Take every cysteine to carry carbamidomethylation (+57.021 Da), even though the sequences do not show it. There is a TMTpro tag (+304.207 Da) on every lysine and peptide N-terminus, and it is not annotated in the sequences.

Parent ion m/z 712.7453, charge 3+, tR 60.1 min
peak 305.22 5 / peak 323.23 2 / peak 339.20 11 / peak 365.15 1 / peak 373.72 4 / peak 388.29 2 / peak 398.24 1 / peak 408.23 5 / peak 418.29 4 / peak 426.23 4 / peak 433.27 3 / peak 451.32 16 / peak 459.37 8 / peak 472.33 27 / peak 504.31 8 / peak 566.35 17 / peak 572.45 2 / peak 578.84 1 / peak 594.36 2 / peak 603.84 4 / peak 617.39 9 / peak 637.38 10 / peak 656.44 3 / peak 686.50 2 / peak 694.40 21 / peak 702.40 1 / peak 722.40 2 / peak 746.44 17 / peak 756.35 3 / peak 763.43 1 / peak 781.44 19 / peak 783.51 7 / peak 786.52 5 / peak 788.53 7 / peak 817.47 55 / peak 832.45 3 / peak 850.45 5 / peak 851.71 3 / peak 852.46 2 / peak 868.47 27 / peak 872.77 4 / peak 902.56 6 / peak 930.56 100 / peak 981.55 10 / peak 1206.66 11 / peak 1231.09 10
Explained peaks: 451.32 is y1 +K, 566.35 is y2 +D, 637.38 is y3 +A, 694.40 is y4 +G, 781.44 is y5 +S, 868.47 is y6 +S, 981.55 is y7 +L, 1206.66 is y9 +PQ, 603.84 is y9²⁺, 433.27 is b1 +Q, 504.31 is b2 +A, 617.39 is b3 +L, 746.44 is b4 +E, 817.47 is b5 +A, 930.56 is b6 +L, 763.43 is y5-H2O, 850.45 is y6-H2O, 902.56 is a6, 339.20 is internal LPQ, 426.23 is internal PQLS, 305.22 is intact tag
Candidates, best first:
- QALEALPQLSSGADK, probability 0.99
PTMs: only the fixed ones
Formula: C81[13C]14H160N20[15N]4O30
Calculated monoisotopic mass: 2135.2083 Da
Intensity explained: 76%
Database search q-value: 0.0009
From protein: Exocyst complex component 2 (EXOC2, Q96KP1)
Residues: 879-893
Precursor neutral mass: 2135.214 Da

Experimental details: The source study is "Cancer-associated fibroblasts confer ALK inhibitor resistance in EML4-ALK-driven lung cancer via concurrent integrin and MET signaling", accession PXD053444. The sample analysed here came from Homo sapiens. Experimental condition: run type: fraction series; extract: whole proteome (no phospho-enrichment); tmt channels: vehicle (DMSO) or ALK inhibitor (AL1), monoculture or coculture with fibroblasts, 4 replicates each; fraction: 16. Digestion of the proteins employed trypsin. Spectra from Q Exactive.